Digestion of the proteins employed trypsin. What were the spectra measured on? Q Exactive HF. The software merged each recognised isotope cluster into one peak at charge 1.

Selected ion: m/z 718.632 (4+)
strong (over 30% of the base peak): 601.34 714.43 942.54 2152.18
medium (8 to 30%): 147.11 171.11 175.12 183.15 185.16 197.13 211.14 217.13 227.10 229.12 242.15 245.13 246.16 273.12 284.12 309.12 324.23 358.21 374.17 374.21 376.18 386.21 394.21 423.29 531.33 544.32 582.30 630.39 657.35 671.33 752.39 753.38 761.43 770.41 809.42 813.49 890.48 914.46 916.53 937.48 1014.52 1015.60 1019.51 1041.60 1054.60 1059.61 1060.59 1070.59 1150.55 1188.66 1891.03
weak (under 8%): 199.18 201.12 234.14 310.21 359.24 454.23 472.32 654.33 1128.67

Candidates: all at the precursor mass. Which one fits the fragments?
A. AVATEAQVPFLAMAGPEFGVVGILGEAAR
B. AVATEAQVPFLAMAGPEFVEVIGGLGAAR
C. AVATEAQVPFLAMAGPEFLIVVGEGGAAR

B fits best. The matched b and y ions number 9 for A, 15 for B and 10 for C.

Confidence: 99%
Labelled peaks: 175.12: y1; 246.16: y2; 374.21: y4; 544.32: y6; 601.34: y7; 714.43: y8; 813.49: y9; 942.54: y10; 1041.60: y11; 1188.66: y12; 171.11: b2; 242.15: b3; 671.33: b7; 770.41: b8; 1014.52: b10; 454.23: b5-H2O; 752.39: b8-H2O; 753.38: b8-NH3; 197.13: VP internal; 201.12: VE-CO internal; 217.13: PF-CO internal; 227.10: PE internal; 229.12: VE internal; 245.13: PF internal; 284.12: GPE internal; 358.21: PFL internal; 374.17: PEF internal; 376.18: EFV internal